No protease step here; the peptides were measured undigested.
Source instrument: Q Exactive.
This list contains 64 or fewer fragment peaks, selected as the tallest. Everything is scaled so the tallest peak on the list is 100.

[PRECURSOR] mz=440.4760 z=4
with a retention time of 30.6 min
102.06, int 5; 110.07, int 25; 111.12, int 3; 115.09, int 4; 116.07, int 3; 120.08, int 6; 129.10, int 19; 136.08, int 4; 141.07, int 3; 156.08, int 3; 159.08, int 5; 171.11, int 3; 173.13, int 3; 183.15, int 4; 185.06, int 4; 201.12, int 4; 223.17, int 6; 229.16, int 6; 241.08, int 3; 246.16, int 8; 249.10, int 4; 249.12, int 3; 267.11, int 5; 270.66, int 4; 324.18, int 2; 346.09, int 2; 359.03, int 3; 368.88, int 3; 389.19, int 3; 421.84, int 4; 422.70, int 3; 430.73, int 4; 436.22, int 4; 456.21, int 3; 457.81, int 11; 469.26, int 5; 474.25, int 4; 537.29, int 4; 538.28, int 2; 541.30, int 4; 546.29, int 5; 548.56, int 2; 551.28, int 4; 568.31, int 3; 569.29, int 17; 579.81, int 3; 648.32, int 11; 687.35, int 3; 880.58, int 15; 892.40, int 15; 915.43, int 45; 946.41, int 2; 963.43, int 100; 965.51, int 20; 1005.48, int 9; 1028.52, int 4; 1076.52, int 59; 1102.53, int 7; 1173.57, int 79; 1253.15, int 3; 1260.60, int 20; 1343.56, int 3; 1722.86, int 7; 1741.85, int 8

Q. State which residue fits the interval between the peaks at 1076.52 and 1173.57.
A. The gap amounts to 97.05; the matching residue is proline (P) at residue mass 97.05.

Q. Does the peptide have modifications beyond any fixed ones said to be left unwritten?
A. No, none to report.

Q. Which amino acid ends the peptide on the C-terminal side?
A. Alanine (A).

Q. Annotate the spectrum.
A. 102.06 is immonium E | 171.11 is internal LG | 173.13 is internal LS-28 | 201.12 is internal LS | 241.08 is b2-17 | 246.16 is y2 | 389.19 is y6^2+ | 436.22 is precursor-17^4+ | 568.31 is b5-18 | 569.29 is b5-17 | 648.32 is y5 | 687.35 is y12^2+ | 946.41 is y8-17 | 963.43 is y8 | 1076.52 is y9 | 1173.57 is y10 | 1260.60 is y11

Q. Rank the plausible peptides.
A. QEKLSPLGEEMRDRA 99%

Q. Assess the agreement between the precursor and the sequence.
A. The error is +1.1 ppm, given a calculated m/z of 440.4755.

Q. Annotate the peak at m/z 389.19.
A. Peak m/z 389.19 -> y6^2+: the last 6 residues (EMRDRA), charge 2+.

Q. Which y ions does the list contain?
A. y2, y5, y6, y8, y9, y10, y11 and y12.

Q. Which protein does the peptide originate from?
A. Apolipoprotein A-I (APOA1, P02647), residues 162 to 176.